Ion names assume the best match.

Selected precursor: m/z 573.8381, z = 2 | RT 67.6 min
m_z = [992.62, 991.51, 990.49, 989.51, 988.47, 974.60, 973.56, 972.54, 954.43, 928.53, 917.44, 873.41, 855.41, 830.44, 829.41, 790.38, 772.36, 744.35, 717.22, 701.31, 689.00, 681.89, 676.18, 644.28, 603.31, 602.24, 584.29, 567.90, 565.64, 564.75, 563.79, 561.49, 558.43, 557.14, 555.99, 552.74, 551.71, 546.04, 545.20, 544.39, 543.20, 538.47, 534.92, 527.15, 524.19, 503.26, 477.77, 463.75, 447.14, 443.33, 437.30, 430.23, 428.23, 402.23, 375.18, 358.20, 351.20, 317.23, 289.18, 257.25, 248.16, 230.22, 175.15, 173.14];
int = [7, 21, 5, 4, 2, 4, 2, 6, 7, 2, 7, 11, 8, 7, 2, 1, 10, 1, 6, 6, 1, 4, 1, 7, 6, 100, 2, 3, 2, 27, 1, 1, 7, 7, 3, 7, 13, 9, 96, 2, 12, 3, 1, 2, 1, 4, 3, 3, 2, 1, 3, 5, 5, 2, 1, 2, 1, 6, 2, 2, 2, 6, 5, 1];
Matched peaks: 175.15 (y1 +R), 375.18 (y3 +TV), 503.26 (y5 +GA), 602.24 (y6 +V), 717.22 (y7 +D), 830.44 (y8 +I), 317.23 (b1 +[TMT6plex]-S), 430.23 (b2 +I), 545.20 (b3 +D), 644.28 (b4 +V), 701.31 (b5 +G), 772.36 (b6 +A), 873.41 (b7 +T), 972.54 (b8 +V), 358.20 (y3-NH3), 428.23 (y4-H2O), 855.41 (b7-H2O), 954.43 (b8-H2O), 402.23 (a2), 564.75 (precursor-H2O^2), 546.04 (b3 isotope), 603.31 (y6 isotope), 973.56 (b8 isotope)
Peptide: [TMT6plex]-SIDVGATVR
Confidence: 99%
Modifications: a TMT 6/10/11-plex tag on the N-terminus
Chemical formula: C46[13C]4H88N13[15N]O16
Monoisotopic mass: 1145.6607 Da
Backbone bonds with an ion: 8 of 8
Order not fixed by the main ion series: none

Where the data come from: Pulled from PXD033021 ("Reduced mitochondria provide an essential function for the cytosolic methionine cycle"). Biological source: Paratrimastix pyriformis. Sample details: material: cells; tmt channels: differential centrifugation subcellular fractions (LOPIT). Protein digestion was performed with trypsin. The instrument in this experiment was Orbitrap Fusion; ions were fragmented by CID. Fragments were measured at unit resolution, so match them within 0.5 m/z.